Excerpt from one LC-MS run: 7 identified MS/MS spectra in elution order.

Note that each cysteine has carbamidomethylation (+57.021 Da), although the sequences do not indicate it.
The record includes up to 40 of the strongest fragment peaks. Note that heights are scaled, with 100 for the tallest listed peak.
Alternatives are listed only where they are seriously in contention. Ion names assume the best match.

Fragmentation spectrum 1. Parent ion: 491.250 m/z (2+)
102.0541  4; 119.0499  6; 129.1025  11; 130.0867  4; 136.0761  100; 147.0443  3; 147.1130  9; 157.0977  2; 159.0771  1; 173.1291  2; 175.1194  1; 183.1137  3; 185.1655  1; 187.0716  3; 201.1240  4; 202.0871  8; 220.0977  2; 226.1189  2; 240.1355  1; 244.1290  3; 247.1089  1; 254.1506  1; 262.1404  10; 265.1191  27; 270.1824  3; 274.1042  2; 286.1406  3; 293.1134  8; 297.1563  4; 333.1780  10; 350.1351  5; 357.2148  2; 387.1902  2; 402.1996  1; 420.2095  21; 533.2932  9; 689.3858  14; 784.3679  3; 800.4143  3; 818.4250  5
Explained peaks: 147.1130: y1 | 262.1404: y2 | 333.1780: y3 | 420.2095: y4 | 533.2932: y5 | 689.3858: y7 | 818.4250: y8 | 293.1134: b2 | 350.1351: b3 | 129.1025: y1-H2O | 130.0867: y1-NH3 | 244.1290: y2-H2O | 402.1996: y4-H2O | 800.4143: y8-H2O | 265.1191: a2 | 157.0977: int(GV) | 159.0771: int(SA) | 173.1291: int(IS-CO) | 183.1137: int(IS-H2O) | 187.0716: int(EG) | 201.1240: int(IS) | 270.1824: int(GVI) | 274.1042: int(SAD) | 286.1406: int(EGV) | 357.2148: int(GVIS) | 387.1902: int(ISAD) | 102.0541: imm E | 136.0761: imm Y
Assignment: YEGVISADK
Match confidence: almost certain
Elemental formula: C43H68N10O16
Measured neutral mass: 980.485 Da

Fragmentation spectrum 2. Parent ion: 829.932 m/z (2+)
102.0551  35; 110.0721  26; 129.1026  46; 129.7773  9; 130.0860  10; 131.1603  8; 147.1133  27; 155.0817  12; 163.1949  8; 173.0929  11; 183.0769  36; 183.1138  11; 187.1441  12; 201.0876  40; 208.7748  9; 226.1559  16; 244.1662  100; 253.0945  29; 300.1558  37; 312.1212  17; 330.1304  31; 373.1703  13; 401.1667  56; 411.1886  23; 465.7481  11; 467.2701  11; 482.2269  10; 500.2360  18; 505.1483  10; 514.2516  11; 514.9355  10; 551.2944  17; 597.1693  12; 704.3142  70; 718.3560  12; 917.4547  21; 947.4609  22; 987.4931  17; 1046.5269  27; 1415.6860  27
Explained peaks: 147.1133: y1 | 244.1662: y2 | 201.0876: b2 | 330.1304: b3 | 500.2360: b5 | 1415.6860: b14 | 129.1026: y1-H2O | 130.0860: y1-NH3 | 226.1559: y2-H2O | 183.0769: b2-H2O | 312.1212: b3-H2O | 411.1886: b4-H2O | 482.2269: b5-H2O | 102.0551: a1 | 173.0929: a2 | 253.0945: int(HD) | 300.1558: int(AEV) | 110.0721: imm H
Assignment: EAEVALVGGHSIHDPK
Match confidence: highly likely
Elemental formula: C72H115N21O24
Measured neutral mass: 1657.849 Da

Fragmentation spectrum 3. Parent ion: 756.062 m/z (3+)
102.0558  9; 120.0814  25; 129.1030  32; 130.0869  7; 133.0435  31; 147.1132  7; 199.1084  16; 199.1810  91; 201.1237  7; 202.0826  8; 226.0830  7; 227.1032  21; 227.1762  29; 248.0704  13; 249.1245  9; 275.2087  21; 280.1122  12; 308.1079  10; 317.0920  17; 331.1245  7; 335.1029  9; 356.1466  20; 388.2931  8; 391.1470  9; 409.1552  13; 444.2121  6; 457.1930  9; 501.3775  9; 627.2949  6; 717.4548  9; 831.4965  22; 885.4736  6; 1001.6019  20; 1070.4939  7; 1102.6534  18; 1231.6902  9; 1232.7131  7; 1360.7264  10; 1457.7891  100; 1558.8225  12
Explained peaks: 147.1132: y1 | 275.2087: y2 | 388.2931: y3 | 501.3775: y4 | 717.4548: y6 | 831.4965: y7 | 1001.6019: y9 | 1102.6534: y10 | 1231.6902: y11 | 1360.7264: y12 | 1457.7891: y13 | 227.1762: b2 | 129.1030: y1-H2O | 130.0869: y1-NH3 | 199.1810: a2 | 199.1084: int(TP) | 201.1237: int(LS) | 202.0826: int(NS) | 227.1032: int(PE) | 248.0704: int(SC) | 249.1245: int(FT) | 280.1122: int(CF-CO) | 308.1079: int(CF) | 317.0920: int(SSC-H2O) | 331.1245: int(NSE) | 335.1029: int(SSC) | 356.1466: int(PEE) | 391.1470: int(CFT-H2O) | 409.1552: int(CFT) | 444.2121: int(INSE) | 457.1930: int(TPEE) | 102.0558: imm E | 120.0814: imm F | 133.0435: imm C(cam)
Assignment: ILSSCFTPEETGINSELIKK
Match confidence: almost certain
Elemental formula: C99H164N24O34S
Measured neutral mass: 2265.164 Da

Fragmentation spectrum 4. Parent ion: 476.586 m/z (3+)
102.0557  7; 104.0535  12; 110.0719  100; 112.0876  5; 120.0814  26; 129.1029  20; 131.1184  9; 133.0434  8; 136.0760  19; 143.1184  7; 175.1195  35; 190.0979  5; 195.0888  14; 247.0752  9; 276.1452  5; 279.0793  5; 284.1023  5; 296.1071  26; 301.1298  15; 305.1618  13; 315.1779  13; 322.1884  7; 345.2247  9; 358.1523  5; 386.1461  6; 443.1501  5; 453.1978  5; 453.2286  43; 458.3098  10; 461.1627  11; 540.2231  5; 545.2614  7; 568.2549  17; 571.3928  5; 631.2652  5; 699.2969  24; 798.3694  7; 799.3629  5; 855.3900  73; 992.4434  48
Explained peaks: 175.1195: y1 | 345.2247: y3 | 458.3098: y4 | 571.3928: y5 | 102.0557: imm E | 112.0876: imm R-NH3
Assignment: TEEAAPEELIGLR
Match confidence: highly likely
Elemental formula: C61H102N16O23
Measured neutral mass: 1426.736 Da
Apparently also in the isolation window: ICYHGVMDMFR (3+, m/z 476.88): 322.1884: y2 | 453.2286: y3 | 568.2549: y4 | 631.2652: b5 | 699.2969: y5 | 798.3694: y6 | 855.3900: y7 | 992.4434: y8

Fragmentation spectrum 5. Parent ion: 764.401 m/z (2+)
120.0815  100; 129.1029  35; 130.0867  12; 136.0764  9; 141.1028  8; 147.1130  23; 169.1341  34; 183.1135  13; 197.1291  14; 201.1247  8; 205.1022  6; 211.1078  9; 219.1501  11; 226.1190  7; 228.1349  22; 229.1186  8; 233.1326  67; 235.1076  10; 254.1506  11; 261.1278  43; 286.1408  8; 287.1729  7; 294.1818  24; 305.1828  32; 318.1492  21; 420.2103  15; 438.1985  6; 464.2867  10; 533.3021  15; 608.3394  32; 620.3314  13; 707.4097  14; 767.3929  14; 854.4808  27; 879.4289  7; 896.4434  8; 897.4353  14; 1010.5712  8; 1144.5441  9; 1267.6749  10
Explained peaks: 147.1130: y1 | 294.1818: y2 | 464.2867: y4 | 608.3394: y6 | 707.4097: y7 | 854.4808: y8 | 1010.5712: y10 | 1267.6749: y13 | 261.1278: b2 | 318.1492: b3 | 129.1029: y1-H2O | 130.0867: y1-NH3 | 197.1291: b2-CH4SO | 254.1506: b3-CH4SO | 233.1326: a2 | 286.1408: int(EGV) | 120.0815: imm F
Assignment: M[Oxidation]LGAEGVFVGSGIFK
Match confidence: almost certain
Elemental formula: C70H110N16O20S
Measured neutral mass: 1526.787 Da

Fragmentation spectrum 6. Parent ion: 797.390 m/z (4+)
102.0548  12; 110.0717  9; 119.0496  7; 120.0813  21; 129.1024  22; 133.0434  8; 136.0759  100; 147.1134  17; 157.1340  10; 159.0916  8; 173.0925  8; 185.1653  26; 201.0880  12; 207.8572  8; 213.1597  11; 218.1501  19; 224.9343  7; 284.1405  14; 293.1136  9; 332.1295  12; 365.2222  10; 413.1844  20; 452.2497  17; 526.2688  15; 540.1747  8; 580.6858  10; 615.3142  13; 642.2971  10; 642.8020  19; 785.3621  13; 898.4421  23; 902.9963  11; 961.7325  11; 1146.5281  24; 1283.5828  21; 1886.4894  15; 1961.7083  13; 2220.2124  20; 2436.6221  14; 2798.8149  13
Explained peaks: 147.1134: y1 | 218.1501: y2 | 365.2222: y3 | 452.2497: y4 | 615.3142: y5 | 1146.5281: y12 | 1283.5828: y13 | 642.2971: y13^2 | 213.1597: b2 | 785.3621: b6 | 898.4421: b7 | 129.1024: y1-H2O | 185.1653: a2 | 173.0925: int(TA) | 201.0880: int(EA) | 284.1405: int(PW) | 293.1136: int(YE) | 332.1295: int(AEM) | 413.1844: int(PWE) | 526.2688: int(PWEI) | 102.0548: imm E | 110.0717: imm H | 120.0813: imm F | 133.0434: imm C(cam) | 136.0759: imm Y | 159.0916: imm W
Assignment: IVCPWEIYEALAEMVVHGSASGTAYSFAK
Match confidence: highly likely
Elemental formula: C145H216N34O43S2
Measured neutral mass: 3185.531 Da

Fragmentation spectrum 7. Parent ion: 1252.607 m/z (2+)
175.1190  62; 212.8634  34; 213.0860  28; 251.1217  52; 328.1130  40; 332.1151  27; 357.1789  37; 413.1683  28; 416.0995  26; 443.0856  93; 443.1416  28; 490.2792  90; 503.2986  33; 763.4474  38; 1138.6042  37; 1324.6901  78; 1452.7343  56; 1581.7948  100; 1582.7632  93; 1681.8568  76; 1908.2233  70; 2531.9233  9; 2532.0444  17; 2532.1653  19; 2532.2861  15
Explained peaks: 175.1190: y1 | 503.2986: y4 | 763.4474: y6 | 1138.6042: y9 | 1324.6901: y10 | 1452.7343: y11 | 1581.7948: y12 | 251.1217: a2 | 357.1789: int(VEQ)
Assignment: MFSDETLVEQWNNFFINLTR
Match confidence: highly likely
Elemental formula: C114H166N28O34S
Measured neutral mass: 2503.199 Da

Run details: Conditions of this sample: material: cell pellet. The proteins underwent trypsin digestion. Run on Q Exactive.